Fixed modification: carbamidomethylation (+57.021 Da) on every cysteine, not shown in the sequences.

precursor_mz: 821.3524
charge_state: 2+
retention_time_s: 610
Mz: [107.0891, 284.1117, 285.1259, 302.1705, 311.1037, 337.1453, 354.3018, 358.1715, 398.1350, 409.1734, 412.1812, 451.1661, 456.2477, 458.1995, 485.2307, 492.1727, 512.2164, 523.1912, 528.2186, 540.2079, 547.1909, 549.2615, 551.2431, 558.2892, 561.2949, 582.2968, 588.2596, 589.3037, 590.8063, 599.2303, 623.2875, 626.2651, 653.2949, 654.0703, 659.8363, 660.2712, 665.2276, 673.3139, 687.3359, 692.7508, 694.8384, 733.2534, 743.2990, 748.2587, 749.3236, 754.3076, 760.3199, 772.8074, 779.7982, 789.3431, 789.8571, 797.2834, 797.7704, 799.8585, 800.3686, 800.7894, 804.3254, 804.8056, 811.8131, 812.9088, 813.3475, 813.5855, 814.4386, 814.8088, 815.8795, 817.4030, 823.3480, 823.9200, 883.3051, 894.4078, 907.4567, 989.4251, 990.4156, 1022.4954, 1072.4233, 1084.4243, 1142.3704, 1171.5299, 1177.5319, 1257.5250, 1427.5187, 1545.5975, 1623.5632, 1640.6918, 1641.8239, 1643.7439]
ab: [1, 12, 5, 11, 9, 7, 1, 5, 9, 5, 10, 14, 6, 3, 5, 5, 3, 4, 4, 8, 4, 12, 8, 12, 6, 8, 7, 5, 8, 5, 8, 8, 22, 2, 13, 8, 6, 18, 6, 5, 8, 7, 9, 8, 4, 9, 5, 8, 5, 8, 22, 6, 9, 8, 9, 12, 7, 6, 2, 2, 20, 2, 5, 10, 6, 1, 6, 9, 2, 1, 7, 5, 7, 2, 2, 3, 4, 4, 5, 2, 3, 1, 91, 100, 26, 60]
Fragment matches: 558.2892 y5, 673.3139 y6, 989.4251 y9, 311.1037 b2, 398.1350 b3, 540.2079 b5, 653.2949 b6, 1084.4243 b10, 451.1661 b4-H2O, 749.3236 b7-H2O, 512.2164 a5
Leading candidate: M(+15.99)YSAALNDSDPGQEK
Certainty: low
Neutral mass: 1640.690 Da

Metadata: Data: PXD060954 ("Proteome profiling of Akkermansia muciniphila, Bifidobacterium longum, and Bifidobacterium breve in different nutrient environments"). The biological material was derived from Akkermansia muciniphila ATCC BAA-835. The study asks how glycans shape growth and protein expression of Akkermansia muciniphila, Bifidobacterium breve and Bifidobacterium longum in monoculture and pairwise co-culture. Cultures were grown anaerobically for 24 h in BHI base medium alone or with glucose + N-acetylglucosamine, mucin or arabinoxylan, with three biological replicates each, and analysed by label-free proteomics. Conditions of this sample: strain: ATCC BAA-835; treatment: monoculture; medium: BHI base medium; material: cell pellet; time: 24 h. Protein cleavage by trypsin. The mass spectrometer was timsTOF Pro.